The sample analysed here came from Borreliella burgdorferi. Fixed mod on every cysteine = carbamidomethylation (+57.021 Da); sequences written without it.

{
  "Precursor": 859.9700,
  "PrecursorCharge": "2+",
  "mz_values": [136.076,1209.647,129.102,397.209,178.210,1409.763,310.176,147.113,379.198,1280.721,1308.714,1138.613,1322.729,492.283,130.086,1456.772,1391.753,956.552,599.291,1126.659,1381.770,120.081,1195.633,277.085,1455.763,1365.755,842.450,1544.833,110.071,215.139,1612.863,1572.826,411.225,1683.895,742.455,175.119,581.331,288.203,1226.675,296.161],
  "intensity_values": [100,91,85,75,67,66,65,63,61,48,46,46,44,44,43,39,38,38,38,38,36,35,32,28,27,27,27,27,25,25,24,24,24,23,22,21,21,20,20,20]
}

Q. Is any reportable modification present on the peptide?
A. Yes, the peptide bears cyclisation to pyroglutamate on the N-terminus.

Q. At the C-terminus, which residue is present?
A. Lysine, symbol K.

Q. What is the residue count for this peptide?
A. Its length is 15 residues.

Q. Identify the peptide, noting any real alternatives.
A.
1. (-18.01)-EALTLAIDRETLTYK (0.99)

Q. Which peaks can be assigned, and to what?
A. 129.102 y1-18, 130.086 y1-17, 136.076 imm(Y), 147.113 y1, 215.139 int. LT, 296.161 b3, 310.176 y2, 379.198 b4-18, 397.209 b4, 411.225 y3, 492.283 b5-18, 581.331 b6, 1138.613 y9, 1195.633 b11, 1209.647 y10, 1280.721 a12, 1308.714 b12, 1322.729 y11, 1381.770 a13, 1391.753 b13-18, 1409.763 b13, 1544.833 a14, 1572.826 b14

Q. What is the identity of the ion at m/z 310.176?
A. The m/z 310.176 peak is y2, meaning the last 2 residues (YK), charge 1+.

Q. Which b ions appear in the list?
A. b3, b4, b6, b11, b12, b13 and b14.

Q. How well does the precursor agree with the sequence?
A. m/z (calc) = 859.9698; error = +0.2 ppm.

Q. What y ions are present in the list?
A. y1, y2, y3, y9, y10 and y11.